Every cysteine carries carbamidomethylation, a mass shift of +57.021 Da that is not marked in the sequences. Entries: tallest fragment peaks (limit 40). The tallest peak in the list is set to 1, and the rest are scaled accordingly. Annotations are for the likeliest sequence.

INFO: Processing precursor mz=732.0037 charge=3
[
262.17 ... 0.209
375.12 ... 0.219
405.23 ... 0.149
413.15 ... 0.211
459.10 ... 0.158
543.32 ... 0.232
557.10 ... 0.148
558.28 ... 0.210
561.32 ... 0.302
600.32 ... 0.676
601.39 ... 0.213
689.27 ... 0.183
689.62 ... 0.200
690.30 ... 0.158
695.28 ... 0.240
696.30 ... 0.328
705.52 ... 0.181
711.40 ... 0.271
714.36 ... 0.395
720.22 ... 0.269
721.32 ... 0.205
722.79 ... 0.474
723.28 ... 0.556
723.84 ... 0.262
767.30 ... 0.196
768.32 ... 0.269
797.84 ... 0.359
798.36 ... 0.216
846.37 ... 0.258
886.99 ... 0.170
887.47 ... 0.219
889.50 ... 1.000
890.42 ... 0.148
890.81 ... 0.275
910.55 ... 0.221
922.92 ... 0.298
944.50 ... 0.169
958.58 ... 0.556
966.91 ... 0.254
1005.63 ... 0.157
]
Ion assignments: {"262.17": "y(2)+", "375.12": "y(3)+", "405.23": "b(3)+", "543.32": "y(5)+", "561.32": "b(5)+", "600.32": "y(6)+", "601.39": "y(6)+ M+1", "689.27": "b(6)+", "711.40": "y(7)-H2O+", "797.84": "b(15)++", "910.55": "b(18)++", "944.50": "y(9)+", "966.91": "b(19)++"}
Leading candidate: YQIGVQSDGACASQEGPALDK
Match confidence: 90%
Modifications: only the fixed ones
Molecular formula: C91H144N26O35S
Theoretical neutral mass: 2193.0008 Da
Cleavages seen: 8 of 20
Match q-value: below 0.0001
Protein's organism: Prymnesium parvum
Neutral mass: 2192.989 Da
Residues the ladder does not order: Y1-I3, G4-V5, S7-A12, S13-E15, P17-A18, D20-K21

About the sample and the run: Sample source (organism): Prymnesium parvum. Sample conditions: strain: 12B1; material: lyophilized cell pellet; extract: tryptic peptides (urea/SDS lysate). Proteins were digested with trypsin. MS instrument: Orbitrap Fusion | fragmentation: CID. Expect fragment mass errors of up to 0.5 m/z.